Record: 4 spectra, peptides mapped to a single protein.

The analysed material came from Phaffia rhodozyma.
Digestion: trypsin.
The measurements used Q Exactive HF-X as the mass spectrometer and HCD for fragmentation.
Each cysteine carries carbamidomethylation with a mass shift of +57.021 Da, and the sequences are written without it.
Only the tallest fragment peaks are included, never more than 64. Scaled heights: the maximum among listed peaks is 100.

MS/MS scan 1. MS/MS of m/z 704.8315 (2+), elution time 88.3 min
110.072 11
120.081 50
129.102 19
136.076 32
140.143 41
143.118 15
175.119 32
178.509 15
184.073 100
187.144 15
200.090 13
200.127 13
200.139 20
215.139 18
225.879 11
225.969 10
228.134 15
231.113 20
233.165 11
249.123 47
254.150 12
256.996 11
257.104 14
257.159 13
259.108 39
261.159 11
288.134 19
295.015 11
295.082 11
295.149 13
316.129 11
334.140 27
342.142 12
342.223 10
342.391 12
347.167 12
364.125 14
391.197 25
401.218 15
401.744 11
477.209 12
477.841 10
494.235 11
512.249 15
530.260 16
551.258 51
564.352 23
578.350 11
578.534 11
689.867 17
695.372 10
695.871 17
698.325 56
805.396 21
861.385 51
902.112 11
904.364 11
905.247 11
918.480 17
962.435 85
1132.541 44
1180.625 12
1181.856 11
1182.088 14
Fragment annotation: 175.12 -> y1, 347.17 -> y3, 494.24 -> y4, 551.26 -> y5, 698.33 -> y6, 861.39 -> y7, 962.44 -> y8, 1132.54 -> y10, 334.14 -> b3, 477.21 -> y4-NH3, 259.11 -> b2-H2O, 316.13 -> b3-H2O, 530.26 -> b5-H2O, 249.12 -> a2, 187.14 -> int(LT-CO), 215.14 -> int(LT), 120.08 -> imm(F), 136.08 -> imm(Y)
Putative peptide: EFGLTYFGFGDR (99%)

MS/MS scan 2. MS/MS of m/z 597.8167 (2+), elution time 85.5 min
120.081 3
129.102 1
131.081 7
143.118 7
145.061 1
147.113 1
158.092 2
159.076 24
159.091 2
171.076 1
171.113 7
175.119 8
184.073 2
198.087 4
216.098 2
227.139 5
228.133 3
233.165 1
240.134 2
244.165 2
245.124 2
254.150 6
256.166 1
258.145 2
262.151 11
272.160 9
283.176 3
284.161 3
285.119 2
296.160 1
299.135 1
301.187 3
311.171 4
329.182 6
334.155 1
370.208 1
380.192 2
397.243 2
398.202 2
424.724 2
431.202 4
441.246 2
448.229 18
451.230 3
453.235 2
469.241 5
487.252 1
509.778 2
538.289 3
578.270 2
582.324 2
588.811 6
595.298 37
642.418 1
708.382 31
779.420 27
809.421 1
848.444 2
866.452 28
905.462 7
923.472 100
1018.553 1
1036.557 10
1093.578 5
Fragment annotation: 175.12 -> y1, 262.15 -> y2, 448.23 -> y3, 595.30 -> y4, 708.38 -> y5, 779.42 -> y6, 866.45 -> y7, 923.47 -> y8, 1036.56 -> y9, 1093.58 -> y10, 159.08 -> b2, 272.16 -> b3, 329.18 -> b4, 487.25 -> b6, 158.09 -> y1-NH3, 245.12 -> y2-NH3, 431.20 -> y3-NH3, 578.27 -> y4-NH3, 848.44 -> y7-H2O, 424.72 -> y7-H2O++, 905.46 -> y8-H2O, 453.24 -> y8-H2O++, 1018.55 -> y9-H2O, 509.78 -> y9-H2O++, 538.29 -> y10-H2O++, 254.15 -> b3-H2O, 311.17 -> b4-H2O, 398.20 -> b5-H2O, 469.24 -> b6-H2O, 582.32 -> b7-H2O, 131.08 -> a2, 244.17 -> a3, 301.19 -> a4, 588.81 -> parent-H2O++, 143.12 -> int(GL-CO), 145.06 -> int(GS), 171.11 -> int(GL), 198.09 -> int(GSA-H2O), 216.10 -> int(GSA), 228.13 -> int(GLG), 240.13 -> int(LGS-H2O), 258.15 -> int(LGS), 334.16 -> int(FW), 120.08 -> imm(F), 159.09 -> imm(W)
Putative peptide: TGLGSALFWSR (99%)

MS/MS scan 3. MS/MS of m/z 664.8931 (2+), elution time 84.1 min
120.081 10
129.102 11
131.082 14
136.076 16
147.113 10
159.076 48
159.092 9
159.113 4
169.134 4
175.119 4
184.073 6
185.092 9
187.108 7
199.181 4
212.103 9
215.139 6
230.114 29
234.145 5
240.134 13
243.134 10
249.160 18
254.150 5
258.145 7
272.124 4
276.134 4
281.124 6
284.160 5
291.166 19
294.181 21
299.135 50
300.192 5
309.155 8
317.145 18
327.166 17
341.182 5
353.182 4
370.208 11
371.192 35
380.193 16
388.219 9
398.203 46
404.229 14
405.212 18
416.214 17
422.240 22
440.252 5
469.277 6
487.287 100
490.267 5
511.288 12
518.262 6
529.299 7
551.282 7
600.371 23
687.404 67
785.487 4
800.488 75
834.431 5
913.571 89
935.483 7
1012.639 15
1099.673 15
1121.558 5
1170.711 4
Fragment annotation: 147.11 -> y1, 234.15 -> y2, 291.17 -> y3, 487.29 -> y5, 600.37 -> y6, 687.40 -> y7, 800.49 -> y8, 913.57 -> y9, 1012.64 -> y10, 1099.67 -> y11, 1170.71 -> y12, 159.08 -> b2, 230.11 -> b3, 317.15 -> b4, 416.21 -> b5, 529.30 -> b6, 129.10 -> y1-H2O, 469.28 -> y5-H2O, 212.10 -> b3-H2O, 299.14 -> b4-H2O, 398.20 -> b5-H2O, 511.29 -> b6-H2O, 131.08 -> a2, 388.22 -> a5, 159.11 -> int(SV-CO), 187.11 -> int(SV), 240.13 -> int(ASV-H2O), 254.15 -> int(PVG), 258.15 -> int(ASV), 300.19 -> int(SVI), 341.18 -> int(PVGS)
Putative peptide: SAASVILSLPVGSK (99%)

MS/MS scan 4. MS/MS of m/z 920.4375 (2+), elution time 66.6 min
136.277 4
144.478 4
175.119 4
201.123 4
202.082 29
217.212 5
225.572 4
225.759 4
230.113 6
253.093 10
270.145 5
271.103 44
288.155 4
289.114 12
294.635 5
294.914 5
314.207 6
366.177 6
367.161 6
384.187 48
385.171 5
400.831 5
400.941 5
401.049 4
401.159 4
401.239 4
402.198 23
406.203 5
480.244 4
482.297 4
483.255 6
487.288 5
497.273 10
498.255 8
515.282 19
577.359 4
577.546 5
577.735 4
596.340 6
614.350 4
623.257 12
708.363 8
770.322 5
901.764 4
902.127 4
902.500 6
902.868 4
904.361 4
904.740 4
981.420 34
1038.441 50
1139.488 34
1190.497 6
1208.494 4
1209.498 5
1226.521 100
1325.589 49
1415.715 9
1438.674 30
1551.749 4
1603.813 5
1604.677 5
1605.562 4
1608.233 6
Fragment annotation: 175.12 -> y1, 406.20 -> y4, 623.26 -> y6, 770.32 -> y7, 981.42 -> y9, 1038.44 -> y10, 1139.49 -> y11, 1226.52 -> y12, 1325.59 -> y13, 1438.67 -> y14, 1551.75 -> y15, 202.08 -> b2, 289.11 -> b3, 402.20 -> b4, 515.28 -> b5, 614.35 -> b6, 1209.50 -> y12-NH3, 271.10 -> b3-H2O, 384.19 -> b4-H2O, 385.17 -> b4-NH3, 497.27 -> b5-H2O, 498.26 -> b5-NH3, 596.34 -> b6-H2O, 487.29 -> a5, 201.12 -> int(SI), 270.15 -> int(SSI-H2O), 288.16 -> int(SSI), 314.21 -> int(SIL), 401.24 -> int(SSIL)
Putative peptide: NSSILVSTGPNFGCGSSR (99%)

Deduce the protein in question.
3-isopropylmalate dehydratase (A0A0F7SJE7).

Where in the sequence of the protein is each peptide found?
EFGLTYFGFGDR (104-115), SAASVILSLPVGSK (370-383), TGLGSALFWSR (576-586), NSSILVSTGPNFGCGSSR (607-624).

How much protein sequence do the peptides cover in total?
The peptides include 55 of the 768 residues of the protein (7%).